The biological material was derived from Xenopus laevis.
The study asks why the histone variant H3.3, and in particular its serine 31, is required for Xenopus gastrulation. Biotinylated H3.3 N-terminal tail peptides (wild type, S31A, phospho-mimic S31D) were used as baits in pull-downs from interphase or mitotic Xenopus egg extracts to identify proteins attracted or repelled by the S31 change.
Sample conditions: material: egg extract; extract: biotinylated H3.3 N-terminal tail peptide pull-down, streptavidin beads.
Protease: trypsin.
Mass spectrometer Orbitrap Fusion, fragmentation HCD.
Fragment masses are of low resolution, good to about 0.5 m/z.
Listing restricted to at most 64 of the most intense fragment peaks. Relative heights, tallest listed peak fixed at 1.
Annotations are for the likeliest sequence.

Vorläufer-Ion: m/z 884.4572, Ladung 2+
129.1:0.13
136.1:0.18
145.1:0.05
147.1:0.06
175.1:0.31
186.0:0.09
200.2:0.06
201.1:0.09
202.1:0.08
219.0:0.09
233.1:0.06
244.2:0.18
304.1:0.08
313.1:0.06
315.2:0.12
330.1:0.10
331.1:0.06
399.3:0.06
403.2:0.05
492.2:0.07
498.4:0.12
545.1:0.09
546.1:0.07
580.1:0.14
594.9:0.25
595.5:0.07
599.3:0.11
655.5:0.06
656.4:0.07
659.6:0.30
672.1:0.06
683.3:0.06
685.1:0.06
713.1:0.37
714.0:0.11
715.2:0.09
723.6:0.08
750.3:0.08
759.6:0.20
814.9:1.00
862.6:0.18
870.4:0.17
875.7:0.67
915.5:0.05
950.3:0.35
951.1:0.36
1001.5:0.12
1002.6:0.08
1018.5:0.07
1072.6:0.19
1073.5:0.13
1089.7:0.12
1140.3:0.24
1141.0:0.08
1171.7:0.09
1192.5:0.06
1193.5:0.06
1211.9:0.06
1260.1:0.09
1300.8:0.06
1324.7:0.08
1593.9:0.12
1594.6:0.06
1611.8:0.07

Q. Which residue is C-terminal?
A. It is arginine (R).

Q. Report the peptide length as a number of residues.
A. Peptide length = 16 residues.

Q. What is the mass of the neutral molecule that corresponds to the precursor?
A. Using (m/z − 1.00728) × 2, the mass is 1766.900 Da.

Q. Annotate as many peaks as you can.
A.
precursor-H2O²⁺	875.7
y1	175.1
y12²⁺	659.6
y11²⁺	594.9
y14²⁺	759.6
y10-NH3	1072.6
y8-NH3	870.4
b5	580.1
y10-NH3 13C	1073.5
b15	1593.9
y9-NH3	1001.5
y10	1089.7
y4-NH3	498.4
y5-NH3	599.3
y11-NH3	1171.7
b7	750.3
b13	1324.7
b3-H2O	304.1
y9-NH3 13C	1002.6
y9	1018.5
y12-NH3	1300.8
b2-H2O	233.1
y2-H2O	313.1

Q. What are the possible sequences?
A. YSAEEVAMATVTALRR - 0.99